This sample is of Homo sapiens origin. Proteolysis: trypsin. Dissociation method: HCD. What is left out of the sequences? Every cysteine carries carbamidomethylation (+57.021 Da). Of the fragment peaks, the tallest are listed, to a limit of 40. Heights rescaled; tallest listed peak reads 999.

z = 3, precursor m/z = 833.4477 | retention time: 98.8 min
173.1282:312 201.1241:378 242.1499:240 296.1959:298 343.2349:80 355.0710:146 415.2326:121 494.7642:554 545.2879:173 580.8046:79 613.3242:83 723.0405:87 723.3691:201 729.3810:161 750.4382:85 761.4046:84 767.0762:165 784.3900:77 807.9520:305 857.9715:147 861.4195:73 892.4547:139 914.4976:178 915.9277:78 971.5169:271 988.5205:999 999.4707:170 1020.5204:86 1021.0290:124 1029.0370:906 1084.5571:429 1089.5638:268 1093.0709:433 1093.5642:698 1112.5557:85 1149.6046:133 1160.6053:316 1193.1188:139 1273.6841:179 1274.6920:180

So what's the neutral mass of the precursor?
Neutral mass = 3 × (m/z − 1.00728) = 2497.321 Da.

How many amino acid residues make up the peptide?
A total of 22 residues.

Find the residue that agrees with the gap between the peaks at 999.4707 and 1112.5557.
A residue mass of 113.0841, that of leucine or isoleucine (L/I), matches the observed gap of 113.0850.

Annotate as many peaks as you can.
y8: 988.52
y8^2+: 494.76
y9 +T: 1089.56
y9^2+: 545.29
y10 +A: 1160.61
y10^2+: 580.80
y11 +L: 1273.68
y13^2+ +LI: 750.44
y14^2+ +D: 807.95
y16^2+ +NV: 914.50
y17^2+ +N: 971.52
y18^2+ +D: 1029.04
y19^2+ +Q: 1093.07
y20^2+ +I: 1149.60
y21^2+ +S: 1193.12
b2 +LS: 201.12
b9: 999.47
b10 +L: 1112.56
y18-NH3^2+: 1020.52
y19-NH3^2+: 1084.56
b3-H2O: 296.20
a2: 173.13
internal-IQ: 242.15
y18-NH3^2+ M+1: 1021.03
y19^2+ M+1: 1093.56
y11 M+1: 1274.69

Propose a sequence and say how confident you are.
LSIQDNNVDLILATPPFSRQEK
Estimated probability: 0.99
Lower-ranked matches: none found

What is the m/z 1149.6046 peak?
m/z 1149.6046 = y20^2+; the last 20 residues (IQDNNVDLILATPPFSRQEK), charge 2+.